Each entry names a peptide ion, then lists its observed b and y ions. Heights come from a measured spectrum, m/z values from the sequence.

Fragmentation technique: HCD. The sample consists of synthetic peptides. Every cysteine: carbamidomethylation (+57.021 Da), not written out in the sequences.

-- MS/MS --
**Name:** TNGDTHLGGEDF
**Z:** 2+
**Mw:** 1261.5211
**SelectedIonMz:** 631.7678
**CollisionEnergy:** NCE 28
1047.438,999 y10|166.086,689 y1|281.113,689 y2|216.098,659 b2|1097.449,350 b11|982.422,260 b10
875.389,230 y8|549.228,210 b11++|739.337,150 b7|581.244,130 y11++|990.416,130 y9|1161.481,130 y11
774.342,100 y7|273.119,90 b3|626.253,90 b6|637.283,90 y6|796.358,90 b8|388.146,70 b4
853.380,50 b9|410.156,30 y3|491.715,30 b10++|489.194,10 b5

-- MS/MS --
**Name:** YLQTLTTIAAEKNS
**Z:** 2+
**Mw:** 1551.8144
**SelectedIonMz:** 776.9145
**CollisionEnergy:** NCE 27
934.484,999 y9|405.213,550 b3|277.155,530 b2|833.436,469 y8|1148.616,449 y11|506.261,357 b4
1047.568,296 y10|1276.674,245 y12|619.345,204 b5|638.841,102 y12++|695.383,41 y13++|1389.758,20 y13

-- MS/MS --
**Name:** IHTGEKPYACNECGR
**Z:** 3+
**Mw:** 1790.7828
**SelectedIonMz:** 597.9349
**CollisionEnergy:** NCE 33
251.150,999 b2|1126.440,889 y9|771.327,699 y13++|866.324,360 y7|795.287,340 y6|563.724,240 y9++
635.257,220 y5|720.803,190 y12++|627.771,180 y10++|392.171,150 y3|1029.388,130 y8|521.214,110 y4
352.198,90 b3|232.140,40 y2|839.857,40 y14++|175.119,30 y1|398.147,30 y6++|538.262,30 b5
692.293,30 y11++|666.357,20 b6|1254.535,20 y10|515.197,10 y8++|1440.599,10 y12

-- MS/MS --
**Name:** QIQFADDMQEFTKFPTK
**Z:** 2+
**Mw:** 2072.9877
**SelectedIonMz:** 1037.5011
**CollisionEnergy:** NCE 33
345.213,999 y3|492.282,524 y4|242.150,426 b2|370.208,344 b3|868.493,229 y7|997.535,197 y8
1557.725,197 y13|147.113,180 y1|248.160,180 y2|1256.634,180 y10|721.424,164 y6|1486.688,164 y12
620.377,147 y5|1371.661,147 y11|1125.594,131 y9|1704.794,131 y14|916.930,82 y15++|499.271,65 y8++
686.334,49 y11++|852.901,49 y14++

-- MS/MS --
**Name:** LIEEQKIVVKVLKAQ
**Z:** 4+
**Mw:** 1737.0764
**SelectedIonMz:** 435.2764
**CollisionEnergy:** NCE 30
504.643,999 y13+++|558.361,972 y5|542.338,903 y14+++|459.293,876 y4|686.456,643 y6|346.208,547 y3
691.940,547 y12++|756.461,506 y13++|147.076,356 y1|343.732,356 y6++|227.175,315 b2|442.800,287 y8++
785.524,246 y7|627.419,219 y11++

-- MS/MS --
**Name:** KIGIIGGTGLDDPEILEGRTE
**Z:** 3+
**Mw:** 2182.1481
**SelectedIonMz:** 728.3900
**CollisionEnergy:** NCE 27
704.357,999 y6|591.273,779 y5|462.231,519 y4|522.272,480 y9++|1140.626,400 b12|817.441,330 y7
683.864,280 b14++|1043.537,200 y9|148.060,160 y1|525.376,160 b5|740.406,160 b15++|946.484,140 y8
1025.599,110 b11|570.817,90 b12++|797.488,90 b9|1366.721,90 b14|412.292,80 b4|722.352,80 y13++
910.572,70 b10|249.108,60 y2|352.682,60 y6++|619.343,60 b13++|242.186,40 b2|405.209,40 y3
579.786,40 y10++|968.031,40 b19++|409.224,30 y7++|886.439,30 y17++

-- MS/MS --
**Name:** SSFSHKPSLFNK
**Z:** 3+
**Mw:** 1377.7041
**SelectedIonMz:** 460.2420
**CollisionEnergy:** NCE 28
602.827,999 y10++|705.393,888 y6|529.293,757 y9++|646.343,474 y11++|353.200,394 y6++|485.777,383 y8++
175.071,363 b2|833.488,242 y7|147.113,232 y1|261.156,182 y2|608.340,141 y5|408.224,131 y3
417.248,121 y7++|674.326,111 b6|521.308,91 y4|616.807,40 b11++|546.231,30 b5|559.785,30 b10++
970.547,30 y8|322.140,20 b3|409.172,20 b4|1057.579,20 y9|429.709,10 b8++

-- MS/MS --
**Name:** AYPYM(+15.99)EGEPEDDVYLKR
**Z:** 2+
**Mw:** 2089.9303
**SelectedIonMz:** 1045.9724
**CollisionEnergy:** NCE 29
1134.579,999 y9|928.922,889 y15++|1320.643,290 y11|1449.686,180 y12|793.457,140 y6|175.119,120 y1
678.430,120 y5|798.864,100 y13++|1263.622,90 y10|908.484,70 y7|579.361,60 y4|1596.721,60 y13
235.108,50 b2|416.298,50 y3|880.396,50 y14++|1010.454,50 y16++|303.214,40 y2|332.160,40 b3
957.366,40 b8|1037.526,40 y8|567.793,30 y9++|642.259,20 b5|725.346,20 y12++|771.302,20 b6
1759.784,20 y14|495.224,10 b4|1856.837,10 y15

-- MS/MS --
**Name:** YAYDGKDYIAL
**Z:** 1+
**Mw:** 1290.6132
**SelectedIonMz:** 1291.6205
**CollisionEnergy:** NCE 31
813.341,999 b7|976.405,799 b8|1089.489,480 b9|235.108,350 b2|698.314,350 b6|513.198,270 b4
1160.526,200 b10|398.171,190 b3|779.430,160 y7|570.219,100 b5|722.408,60 y6|1057.520,60 y9
894.457,50 y8

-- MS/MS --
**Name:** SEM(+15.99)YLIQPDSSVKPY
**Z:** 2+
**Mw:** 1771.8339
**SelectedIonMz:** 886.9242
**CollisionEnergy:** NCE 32
364.117,999 b3|279.134,969 y2|892.441,689 y8|407.229,599 y3|527.181,599 b4|640.265,539 b5
1133.584,290 y10|217.082,160 b2|753.349,160 b6|1020.500,150 y9|680.361,140 y6|1246.668,110 y11
1409.731,60 y12|593.329,50 y5|506.297,40 y4|881.407,40 b7|182.081,30 y1|795.388,30 y7
796.387,20 b14++

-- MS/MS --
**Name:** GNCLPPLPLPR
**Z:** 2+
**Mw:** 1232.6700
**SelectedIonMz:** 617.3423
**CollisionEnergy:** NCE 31
789.498,999 y7|332.102,290 b3|395.253,290 y7++|692.445,110 y6|482.309,80 y4|902.582,70 y8
172.072,40 b2|272.172,20 y2|346.726,10 y6++|445.186,10 b4|1062.613,10 y9

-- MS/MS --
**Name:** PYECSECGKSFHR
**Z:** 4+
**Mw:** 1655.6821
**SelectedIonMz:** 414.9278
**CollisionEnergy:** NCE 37
546.278,999 y4|175.119,679 y1|261.123,500 b2|731.395,370 y6|390.166,360 b3|312.178,310 y2
459.246,280 y3|446.216,200 y7++|674.373,140 y5|366.201,120 y6++|550.197,80 b4|891.425,80 y7
156.593,40 y2++|337.690,40 y5++|554.254,40 y9++|1020.468,30 y8|273.643,20 y4++|1107.500,20 y9
634.269,10 y10++